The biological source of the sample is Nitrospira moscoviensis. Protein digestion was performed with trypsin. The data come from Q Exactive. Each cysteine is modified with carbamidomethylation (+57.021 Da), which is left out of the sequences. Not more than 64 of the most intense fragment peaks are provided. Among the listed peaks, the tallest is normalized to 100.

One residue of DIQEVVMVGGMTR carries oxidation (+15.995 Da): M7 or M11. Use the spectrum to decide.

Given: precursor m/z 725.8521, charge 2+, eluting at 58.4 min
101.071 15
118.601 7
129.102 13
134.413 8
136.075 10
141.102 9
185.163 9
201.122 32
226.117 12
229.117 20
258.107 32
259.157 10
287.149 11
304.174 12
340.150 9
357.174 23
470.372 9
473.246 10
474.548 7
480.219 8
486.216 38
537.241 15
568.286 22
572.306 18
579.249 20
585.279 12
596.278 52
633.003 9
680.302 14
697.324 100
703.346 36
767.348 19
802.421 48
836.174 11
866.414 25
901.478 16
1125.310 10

On the basis of y4 at 480.219 and y5 at 537.241, the site that fits is M11, not M7. Result: site M11, DIQEVVMVGGM(+15.99)TR.

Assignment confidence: 99%
Fragment assignments:
- y4, 480.219
- y5, 537.241
- y7, 767.348
- y8, 866.414
- b2, 229.117
- b3, 357.174
- b4, 486.216
- b5, 585.279
- y5-CH4SO, 473.246
- y7-CH4SO, 703.346
- y8-CH4SO, 802.421
- b3-NH3, 340.150
- a2, 201.122
- immonium Q, 101.071